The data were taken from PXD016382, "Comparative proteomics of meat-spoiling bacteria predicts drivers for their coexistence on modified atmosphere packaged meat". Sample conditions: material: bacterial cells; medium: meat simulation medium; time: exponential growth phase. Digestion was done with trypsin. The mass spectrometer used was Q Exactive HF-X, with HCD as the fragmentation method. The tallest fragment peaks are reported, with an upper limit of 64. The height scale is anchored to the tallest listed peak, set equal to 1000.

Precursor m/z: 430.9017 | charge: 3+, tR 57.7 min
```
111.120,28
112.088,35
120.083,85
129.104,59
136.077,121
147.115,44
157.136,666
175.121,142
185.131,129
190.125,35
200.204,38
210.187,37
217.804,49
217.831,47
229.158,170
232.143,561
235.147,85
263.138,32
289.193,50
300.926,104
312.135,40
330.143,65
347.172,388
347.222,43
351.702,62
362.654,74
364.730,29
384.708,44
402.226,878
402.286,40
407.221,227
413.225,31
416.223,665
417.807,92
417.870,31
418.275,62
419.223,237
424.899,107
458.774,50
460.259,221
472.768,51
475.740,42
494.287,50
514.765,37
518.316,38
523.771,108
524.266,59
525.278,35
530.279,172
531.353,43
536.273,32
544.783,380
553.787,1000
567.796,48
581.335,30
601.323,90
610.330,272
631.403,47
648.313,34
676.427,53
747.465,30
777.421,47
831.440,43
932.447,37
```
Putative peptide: AIGLVIPELDGR, carrying a calcium ion in place of two protons (+37.947 Da) at an undetermined site
Confidence: fairly high
Measured neutral mass: 1289.683 Da
Peak annotations:
175.12: y1
232.14: y2
347.17: y3
460.26: y4
362.65: y6(2+)
525.28: y9(2+)
553.79: y10(2+)
610.33: y11(2+)
407.22: y11(3+)
185.13: b2
831.44: b8
330.14: y3-17
544.78: y10-18(2+)
601.32: y11-18(2+)
157.14: a2
424.90: p-18(3+)
112.09: imm(R-17)